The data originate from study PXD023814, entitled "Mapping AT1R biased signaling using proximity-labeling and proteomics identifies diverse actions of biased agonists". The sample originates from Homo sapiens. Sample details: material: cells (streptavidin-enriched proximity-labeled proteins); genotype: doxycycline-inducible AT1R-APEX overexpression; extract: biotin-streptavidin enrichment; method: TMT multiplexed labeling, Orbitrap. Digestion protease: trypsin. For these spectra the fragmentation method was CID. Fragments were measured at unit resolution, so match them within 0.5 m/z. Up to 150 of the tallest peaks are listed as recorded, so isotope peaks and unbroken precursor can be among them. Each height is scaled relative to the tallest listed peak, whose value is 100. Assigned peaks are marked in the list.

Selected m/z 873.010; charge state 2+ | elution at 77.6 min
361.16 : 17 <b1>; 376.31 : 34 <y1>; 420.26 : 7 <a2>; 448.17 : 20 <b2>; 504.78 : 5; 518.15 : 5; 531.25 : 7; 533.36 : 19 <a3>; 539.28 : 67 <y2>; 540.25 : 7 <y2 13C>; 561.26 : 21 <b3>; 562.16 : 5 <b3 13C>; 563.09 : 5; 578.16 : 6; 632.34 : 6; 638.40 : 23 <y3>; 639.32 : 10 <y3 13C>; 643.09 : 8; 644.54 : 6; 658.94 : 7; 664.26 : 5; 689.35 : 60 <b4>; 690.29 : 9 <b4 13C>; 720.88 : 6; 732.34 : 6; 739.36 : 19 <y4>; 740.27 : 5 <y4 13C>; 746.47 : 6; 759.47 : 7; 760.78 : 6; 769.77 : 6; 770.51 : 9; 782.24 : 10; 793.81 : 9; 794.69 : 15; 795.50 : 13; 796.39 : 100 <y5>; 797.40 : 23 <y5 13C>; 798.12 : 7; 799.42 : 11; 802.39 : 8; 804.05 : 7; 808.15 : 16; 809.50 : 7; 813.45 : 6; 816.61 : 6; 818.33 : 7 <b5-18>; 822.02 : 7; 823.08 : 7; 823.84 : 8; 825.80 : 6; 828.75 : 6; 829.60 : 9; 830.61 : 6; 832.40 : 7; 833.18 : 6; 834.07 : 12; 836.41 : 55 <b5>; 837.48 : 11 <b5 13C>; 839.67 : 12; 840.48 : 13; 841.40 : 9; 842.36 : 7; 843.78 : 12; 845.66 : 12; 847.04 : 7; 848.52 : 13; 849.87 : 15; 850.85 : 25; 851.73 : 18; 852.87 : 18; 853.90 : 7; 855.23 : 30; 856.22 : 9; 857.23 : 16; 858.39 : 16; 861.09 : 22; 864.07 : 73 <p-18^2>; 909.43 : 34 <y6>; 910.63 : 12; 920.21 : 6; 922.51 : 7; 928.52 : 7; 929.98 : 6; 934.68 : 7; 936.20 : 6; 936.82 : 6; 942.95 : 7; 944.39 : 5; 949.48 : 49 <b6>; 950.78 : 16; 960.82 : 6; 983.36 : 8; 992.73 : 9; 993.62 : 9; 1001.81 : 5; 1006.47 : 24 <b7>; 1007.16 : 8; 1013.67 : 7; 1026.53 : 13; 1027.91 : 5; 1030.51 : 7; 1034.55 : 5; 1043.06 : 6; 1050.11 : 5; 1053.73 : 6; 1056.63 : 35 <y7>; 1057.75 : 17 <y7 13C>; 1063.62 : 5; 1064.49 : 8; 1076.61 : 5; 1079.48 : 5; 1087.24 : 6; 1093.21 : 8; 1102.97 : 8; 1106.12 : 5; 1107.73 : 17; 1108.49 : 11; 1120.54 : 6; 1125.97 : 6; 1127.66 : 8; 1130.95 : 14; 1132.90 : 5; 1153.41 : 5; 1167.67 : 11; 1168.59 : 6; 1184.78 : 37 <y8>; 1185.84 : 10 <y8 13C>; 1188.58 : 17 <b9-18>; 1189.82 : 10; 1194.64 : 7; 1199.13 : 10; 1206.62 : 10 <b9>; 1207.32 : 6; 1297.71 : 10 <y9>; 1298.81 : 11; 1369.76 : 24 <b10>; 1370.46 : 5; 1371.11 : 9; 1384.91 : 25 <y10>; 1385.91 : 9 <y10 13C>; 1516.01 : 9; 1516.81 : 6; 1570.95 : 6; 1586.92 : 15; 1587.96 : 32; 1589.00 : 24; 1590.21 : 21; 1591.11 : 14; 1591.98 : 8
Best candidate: (tmt)-MSIQFLGTVYK(tmt), 99%
Explained intensity: 45%
Backbone bonds with an ion: 10 of 10